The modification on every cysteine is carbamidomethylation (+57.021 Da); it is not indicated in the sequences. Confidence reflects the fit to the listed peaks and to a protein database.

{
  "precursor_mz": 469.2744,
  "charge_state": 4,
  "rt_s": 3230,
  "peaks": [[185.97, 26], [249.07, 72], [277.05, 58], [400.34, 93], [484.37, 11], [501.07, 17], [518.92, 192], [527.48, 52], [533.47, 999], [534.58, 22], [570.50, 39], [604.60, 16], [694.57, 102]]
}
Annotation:
694.57	y13++
533.47	y15+++
277.05	b2
249.07	a2
Top candidate: FEPITTNALKKAKKGVE
ID confidence: about even

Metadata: The sample derives from Schizosaccharomyces pombe OY26. Experimental condition: strain: oy26; material: whole cell lysate; extract: in-gel digest with GluC. Protease used: Glu-C. Mass spectrometer: LTQ Orbitrap Elite. Fragmentation method: CID. Fragment m/z values are accurate only to about 0.5.